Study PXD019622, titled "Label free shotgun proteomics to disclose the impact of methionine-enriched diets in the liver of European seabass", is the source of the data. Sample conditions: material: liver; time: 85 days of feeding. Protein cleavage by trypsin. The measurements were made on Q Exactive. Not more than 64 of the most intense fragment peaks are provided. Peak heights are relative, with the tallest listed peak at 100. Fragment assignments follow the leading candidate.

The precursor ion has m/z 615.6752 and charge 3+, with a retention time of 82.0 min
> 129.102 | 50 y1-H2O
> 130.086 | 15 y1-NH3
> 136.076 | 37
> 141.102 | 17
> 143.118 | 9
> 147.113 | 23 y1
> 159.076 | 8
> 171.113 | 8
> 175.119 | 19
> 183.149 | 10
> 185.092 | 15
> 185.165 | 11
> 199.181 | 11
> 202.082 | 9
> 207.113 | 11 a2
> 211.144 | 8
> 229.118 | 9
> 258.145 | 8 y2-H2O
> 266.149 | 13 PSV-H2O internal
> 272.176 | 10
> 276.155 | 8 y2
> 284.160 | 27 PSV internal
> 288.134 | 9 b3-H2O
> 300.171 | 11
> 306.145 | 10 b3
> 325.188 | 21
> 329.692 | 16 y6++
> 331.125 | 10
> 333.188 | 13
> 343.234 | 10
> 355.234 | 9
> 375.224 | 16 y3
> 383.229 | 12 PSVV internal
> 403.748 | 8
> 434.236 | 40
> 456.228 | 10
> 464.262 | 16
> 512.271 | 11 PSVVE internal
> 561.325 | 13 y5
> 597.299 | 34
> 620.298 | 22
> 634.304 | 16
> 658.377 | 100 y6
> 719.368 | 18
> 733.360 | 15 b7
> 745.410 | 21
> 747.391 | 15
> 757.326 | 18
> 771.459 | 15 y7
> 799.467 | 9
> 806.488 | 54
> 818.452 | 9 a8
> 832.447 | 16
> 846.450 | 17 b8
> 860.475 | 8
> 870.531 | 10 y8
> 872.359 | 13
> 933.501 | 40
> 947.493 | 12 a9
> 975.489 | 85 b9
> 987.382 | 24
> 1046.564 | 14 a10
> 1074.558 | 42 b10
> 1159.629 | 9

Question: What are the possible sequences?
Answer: FSARPSSLEVIPSVVEK, 99%

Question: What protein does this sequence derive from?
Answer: 2-hydroxyacyl-CoA lyase 1 (hacl1, A0A8C4H8H5), residues 127 to 143.

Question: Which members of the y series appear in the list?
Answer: y1, y2, y3, y5, y6, y7 and y8.

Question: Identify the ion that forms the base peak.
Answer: You are looking at y6 at m/z 658.377, which corresponds to the last 6 residues (PSVVEK), charge 1+.